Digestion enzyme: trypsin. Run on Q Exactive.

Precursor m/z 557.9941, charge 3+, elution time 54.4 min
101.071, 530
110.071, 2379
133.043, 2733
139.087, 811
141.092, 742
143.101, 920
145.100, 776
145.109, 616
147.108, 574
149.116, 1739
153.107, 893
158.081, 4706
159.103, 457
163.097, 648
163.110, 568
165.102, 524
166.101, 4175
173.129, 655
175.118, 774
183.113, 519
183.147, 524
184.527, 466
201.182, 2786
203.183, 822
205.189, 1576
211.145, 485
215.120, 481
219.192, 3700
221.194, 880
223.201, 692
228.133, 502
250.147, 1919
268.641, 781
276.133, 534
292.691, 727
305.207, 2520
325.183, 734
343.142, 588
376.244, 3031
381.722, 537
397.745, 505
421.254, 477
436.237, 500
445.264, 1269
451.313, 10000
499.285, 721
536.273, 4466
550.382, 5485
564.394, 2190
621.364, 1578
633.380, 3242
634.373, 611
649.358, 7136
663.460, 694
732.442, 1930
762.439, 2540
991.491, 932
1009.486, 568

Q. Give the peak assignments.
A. y1 = 451.31; b3 = 649.36; y2 = 550.38; b2 = 536.27; b1 = 376.24; imm(C(cam)) = 133.04; b4 = 762.44; cleaved tag = 305.21; a3 = 621.36; b6-H2O = 991.49; y3 = 663.46; b6 = 1009.49

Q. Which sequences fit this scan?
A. [iTRAQ8plex]-AC[Carbamidomethyl]LLC[Carbamidomethyl]SLVK[iTRAQ8plex] [confident, 99%]

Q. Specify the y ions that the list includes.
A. y1, y2 and y3.

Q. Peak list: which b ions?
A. b1, b2, b3, b4 and b6.